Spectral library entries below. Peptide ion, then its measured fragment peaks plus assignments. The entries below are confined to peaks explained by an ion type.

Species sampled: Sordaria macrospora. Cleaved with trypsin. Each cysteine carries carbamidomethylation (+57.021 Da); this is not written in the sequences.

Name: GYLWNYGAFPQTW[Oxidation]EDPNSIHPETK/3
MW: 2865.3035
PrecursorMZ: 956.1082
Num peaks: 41
212.103 5 int. PN
221.092 46 b2
226.119 23 int. PQ
248.160 21 y2
272.173 11 int. LW-CO
278.114 9 int. NY
292.129 7 int. YGA
300.170 10 int. LW
301.130 11 int. WN
327.166 17 int. PQT
334.176 27 b3
335.135 12 int. NYG
406.172 10 int. NYGA
414.212 4 int. LWN
474.254 88 y4
520.253 10 b4
529.241 5 int. PQTW[Oxidation]
549.279 12 int. PNSIH
593.302 14 y5-H2O
611.311 29 y5
617.271 10 b5-NH3
634.296 4 b5
773.304 24 int. PQTW[Oxidation]ED
780.331 10 b6-NH3
797.358 5 b6
837.359 3 b7-NH3
897.918 3 y15 2+
1005.505 5 y9-NH3
1022.521 100 y9
1055.472 5 b9-NH3
1137.559 16 y10
1248.577 4 y11-H2O
1266.588 5 y11
1450.666 32 y12-H2O
1451.645 32 y12-NH3
1468.653 9 y12
1469.656 9 y12 isotope
1569.699 21 y13
1777.807 10 y15-NH3
1794.796 10 y15
1941.894 14 y16
Estimated probability: 90%

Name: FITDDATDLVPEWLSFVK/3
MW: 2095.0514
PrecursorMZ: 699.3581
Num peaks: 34
147.113 5 y1
159.092 4 W immonium
199.108 10 int. PE-CO
217.080 1 int. TD
227.102 15 int. PE
233.164 12 a2
246.181 2 y2
261.161 6 b2
300.170 1 int. WL
332.109 3 int. TDD
393.247 3 y3
403.145 4 int. TDDA
413.181 11 int. PEW
477.232 2 b4
480.280 12 y4
526.266 5 int. PEWL
574.250 1 b5-H2O
592.259 4 b5
593.364 9 y5
613.298 2 int. PEWLS
645.286 3 b6-H2O
663.299 6 b6
746.334 5 b7-H2O
760.360 5 int. PEWLSF
764.344 1 b7
779.445 23 y6
859.421 5 y15-NH3 2+
861.359 9 b8-H2O
879.374 23 b8
908.488 13 y7
974.442 5 b9-H2O
992.452 5 b9
1005.539 100 y8
1104.608 3 y9
Estimated probability: 99%

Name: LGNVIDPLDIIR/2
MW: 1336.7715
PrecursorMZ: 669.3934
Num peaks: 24
171.113 5 b2
172.072 3 int. GN
175.119 5 y1
186.124 9 int. NV-CO
214.119 4 int. NV
271.141 7 int. GNV
285.155 34 b3
288.204 2 y2
326.170 2 int. IDP
356.229 21 a4
363.729 2 y6 2+
367.199 3 b4-NH3
384.223 13 b4
401.287 8 y3
439.254 1 int. IDPL
469.316 3 a5
480.280 2 b5-NH3
497.310 2 b5
516.317 2 y4
726.452 100 y6
841.480 40 y7
954.562 43 y8
1053.624 6 y9
1224.686 3 y11
Estimated probability: 99%

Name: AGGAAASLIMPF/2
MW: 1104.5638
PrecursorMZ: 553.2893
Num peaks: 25
86.097 9 L/I immonium
104.053 7 M immonium
120.081 4 F immonium
129.066 2 b2
166.086 2 y1
186.087 7 b3
229.101 2 int. MP
229.128 4 a4
245.130 1 y2-H2O
257.123 5 b4
263.139 100 y2
272.160 1 int. ASL
300.167 3 a5
314.207 3 int. SLI
328.161 6 b5
371.203 2 a6
385.244 1 int. ASLI
394.179 11 y3
399.200 3 b6
468.216 3 b7-H2O
486.232 2 b7
581.303 8 b8-H2O
599.316 6 b8
694.384 4 b9-H2O
712.391 3 b9
Estimated probability: 99%